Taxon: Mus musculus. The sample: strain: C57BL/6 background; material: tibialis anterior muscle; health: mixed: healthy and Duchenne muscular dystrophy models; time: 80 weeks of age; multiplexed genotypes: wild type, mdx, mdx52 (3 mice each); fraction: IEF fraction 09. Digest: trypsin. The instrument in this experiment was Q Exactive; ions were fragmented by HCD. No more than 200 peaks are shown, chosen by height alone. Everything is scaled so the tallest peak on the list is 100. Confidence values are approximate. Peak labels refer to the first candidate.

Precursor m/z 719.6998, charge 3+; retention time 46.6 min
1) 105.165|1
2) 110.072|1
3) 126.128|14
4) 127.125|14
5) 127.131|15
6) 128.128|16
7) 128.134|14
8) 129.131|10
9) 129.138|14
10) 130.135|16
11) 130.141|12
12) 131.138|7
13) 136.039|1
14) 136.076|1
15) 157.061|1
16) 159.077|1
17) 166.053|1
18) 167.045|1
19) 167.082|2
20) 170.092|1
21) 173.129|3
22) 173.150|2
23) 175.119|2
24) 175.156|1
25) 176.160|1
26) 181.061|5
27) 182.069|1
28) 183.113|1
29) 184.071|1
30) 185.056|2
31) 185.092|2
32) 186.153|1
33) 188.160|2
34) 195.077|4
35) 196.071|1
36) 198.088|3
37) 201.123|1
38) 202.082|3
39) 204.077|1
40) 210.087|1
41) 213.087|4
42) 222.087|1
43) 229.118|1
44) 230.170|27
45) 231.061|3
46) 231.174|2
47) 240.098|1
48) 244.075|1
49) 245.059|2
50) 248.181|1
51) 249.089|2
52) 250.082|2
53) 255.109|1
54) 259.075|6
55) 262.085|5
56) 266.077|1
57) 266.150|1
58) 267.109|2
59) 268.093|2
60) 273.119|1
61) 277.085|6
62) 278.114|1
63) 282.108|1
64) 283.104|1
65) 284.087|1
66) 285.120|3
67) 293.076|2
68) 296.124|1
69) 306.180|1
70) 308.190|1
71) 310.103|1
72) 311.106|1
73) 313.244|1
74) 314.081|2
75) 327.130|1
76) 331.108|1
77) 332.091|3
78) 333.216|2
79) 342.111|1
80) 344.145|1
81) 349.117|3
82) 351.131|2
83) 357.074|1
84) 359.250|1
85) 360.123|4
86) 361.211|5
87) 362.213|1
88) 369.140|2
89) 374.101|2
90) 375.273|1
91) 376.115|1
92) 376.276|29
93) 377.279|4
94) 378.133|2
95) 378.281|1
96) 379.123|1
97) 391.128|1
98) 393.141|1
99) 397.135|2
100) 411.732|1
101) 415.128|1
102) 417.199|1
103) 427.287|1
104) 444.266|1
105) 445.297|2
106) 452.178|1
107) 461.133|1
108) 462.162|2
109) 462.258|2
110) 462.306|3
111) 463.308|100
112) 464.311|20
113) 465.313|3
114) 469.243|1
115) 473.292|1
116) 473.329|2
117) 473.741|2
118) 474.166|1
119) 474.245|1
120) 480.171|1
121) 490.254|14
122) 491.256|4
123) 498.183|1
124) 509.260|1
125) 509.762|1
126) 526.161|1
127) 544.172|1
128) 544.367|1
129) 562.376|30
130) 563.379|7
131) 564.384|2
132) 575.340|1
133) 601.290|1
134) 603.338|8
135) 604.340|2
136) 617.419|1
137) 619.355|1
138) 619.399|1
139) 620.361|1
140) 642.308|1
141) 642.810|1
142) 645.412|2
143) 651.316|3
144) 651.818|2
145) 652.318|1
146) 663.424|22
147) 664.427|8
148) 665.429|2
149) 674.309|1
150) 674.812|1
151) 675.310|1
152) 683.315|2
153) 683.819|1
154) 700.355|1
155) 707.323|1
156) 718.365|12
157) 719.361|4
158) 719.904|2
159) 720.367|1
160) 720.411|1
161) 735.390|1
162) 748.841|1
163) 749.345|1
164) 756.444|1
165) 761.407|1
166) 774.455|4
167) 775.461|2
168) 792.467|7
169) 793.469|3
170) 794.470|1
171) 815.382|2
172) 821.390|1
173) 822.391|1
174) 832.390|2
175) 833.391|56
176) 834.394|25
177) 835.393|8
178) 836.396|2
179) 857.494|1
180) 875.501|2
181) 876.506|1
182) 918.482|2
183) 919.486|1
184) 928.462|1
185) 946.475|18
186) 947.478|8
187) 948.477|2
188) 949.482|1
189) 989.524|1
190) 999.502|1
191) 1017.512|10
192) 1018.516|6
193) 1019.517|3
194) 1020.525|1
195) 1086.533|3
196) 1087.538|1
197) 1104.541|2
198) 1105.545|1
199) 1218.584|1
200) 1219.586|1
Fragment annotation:
126.128,reporter
127.125,reporter
127.131,reporter
128.128,reporter
128.134,reporter
129.131,reporter
129.138,reporter
130.135,reporter
130.141,reporter
131.138,reporter
159.077,int. AS
173.129,int. TV-CO
183.113,int. TV-H2O
184.071,int. SN-H2O
201.123,int. TV
202.082,int. SN
229.118,int. ID
230.170,intact tag
231.061,int. DD
231.174,intact tag isotope
249.089,int. M[Oxidation]E-CO
255.109,int. ASN-H2O
259.075,int. M[Oxidation]E-H2O
262.085,int. NM[Oxidation]
273.119,int. ASN
277.085,int. M[Oxidation]E
331.108,int. SNM[Oxidation]-H2O
333.216,a(1)
344.145,int. IDD
349.117,int. SNM[Oxidation]
359.250,y(1)-NH3
360.123,int. M[Oxidation]ET-H2O
361.211,b(1)
362.213,b(1) isotope
376.276,y(1)
377.279,y(1) isotope
378.133,int. M[Oxidation]ET
378.281,y(1) 2nd isotope
391.128,int. NM[Oxidation]E
417.199,int. ETVS
445.297,y(2)-H2O
462.258,a(2)
463.308,y(2)
464.311,y(2) isotope
465.313,y(2) 2nd isotope
490.254,b(2)
491.256,b(2) isotope
544.367,y(3)-H2O
562.376,y(3)
563.379,y(3) isotope
564.384,y(3) 2nd isotope
575.340,a(3)
603.338,b(3)
604.340,b(3) isotope
645.412,y(4)-H2O
663.424,y(4)
664.427,y(4) isotope
665.429,y(4) 2nd isotope
700.355,b(4)-H2O
774.455,y(5)-H2O
775.461,y(5)-H2O isotope
792.467,y(5)
793.469,y(5) isotope
794.470,y(5) 2nd isotope
815.382,b(5)-H2O
833.391,b(5)
834.394,b(5) isotope
835.393,b(5) 2nd isotope
836.396,b(5) 3rd isotope
875.501,y(6)-CH4SO
876.506,y(6)-CH4SO isotope
918.482,a(6)
919.486,a(6) isotope
928.462,b(6)-H2O
946.475,b(6)
947.478,b(6) isotope
948.477,b(6) 2nd isotope
949.482,b(6) 3rd isotope
989.524,a(7)
999.502,b(7)-H2O
1017.512,b(7)
1018.516,b(7) isotope
1019.517,b(7) 2nd isotope
1020.525,b(7) 3rd isotope
1086.533,b(8)-H2O
1087.538,b(8)-H2O isotope
1104.541,b(8)
1105.545,b(8) isotope
1218.584,b(9)
1219.586,b(9) isotope
Candidates:
* [TMT6plex]-MEIDDLASNM[Oxidation]ETVSK[TMT6plex] (very strong, 99%)
Elemental formula: C84[13C]8H155N19[15N]2O33S2; Precursor mass error: +1.3 ppm; Intensity explained: 80%; Bonds covered: 13 of 14; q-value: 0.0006; Species: Mus musculus; Stretches of unproven order: none